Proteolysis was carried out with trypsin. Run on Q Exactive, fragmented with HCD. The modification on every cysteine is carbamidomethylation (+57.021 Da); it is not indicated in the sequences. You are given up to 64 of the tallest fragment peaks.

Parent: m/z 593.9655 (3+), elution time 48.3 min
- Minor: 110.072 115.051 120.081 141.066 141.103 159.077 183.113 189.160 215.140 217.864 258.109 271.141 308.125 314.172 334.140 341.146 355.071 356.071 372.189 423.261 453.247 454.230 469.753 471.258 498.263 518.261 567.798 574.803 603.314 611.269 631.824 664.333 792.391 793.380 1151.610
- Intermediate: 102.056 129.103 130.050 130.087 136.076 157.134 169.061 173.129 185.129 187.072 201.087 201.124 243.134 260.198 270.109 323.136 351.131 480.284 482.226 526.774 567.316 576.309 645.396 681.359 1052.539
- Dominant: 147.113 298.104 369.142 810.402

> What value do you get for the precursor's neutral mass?
Take the m/z, subtract 1.00728, multiply what remains by 3, and you get 1778.875 Da.

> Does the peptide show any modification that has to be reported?
Yes. To be listed: a diglycine remnant of ubiquitin on K8.

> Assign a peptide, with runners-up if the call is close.
- EGEALEVK(+114.04)ENSGYLK | confident

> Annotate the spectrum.
102.06 is a1, 129.10 is y1-H2O, 130.09 is y1-NH3, 136.08 is imm(Y), 147.11 is y1, 157.13 is internal-AL-CO, 159.08 is a2, 169.06 is b2-H2O, 185.13 is internal-AL, 187.07 is b2, 201.09 is internal-EA, 215.14 is internal-LE-CO, 243.13 is internal-LE, 258.11 is internal-GEA, 260.20 is y2, 298.10 is b3-H2O, 308.13 is internal-SGY, 314.17 is internal-EAL, 369.14 is b4-H2O, 372.19 is internal-K(+114.04)E, 423.26 is y3, 453.25 is internal-EVK(+114.04)-H2O, 471.26 is internal-EVK(+114.04), 480.28 is y4, 482.23 is b5-H2O, 518.26 is y8-NH3²⁺, 526.77 is y8²⁺, 567.32 is y5, 567.80 is y9-NH3²⁺, 576.31 is y9²⁺, 611.27 is b6-H2O, 631.82 is y10-H2O²⁺, 664.33 is y6-NH3, 681.36 is y6, 792.39 is y7-H2O, 793.38 is y7-NH3, 810.40 is y7, 1052.54 is y8, 1151.61 is y9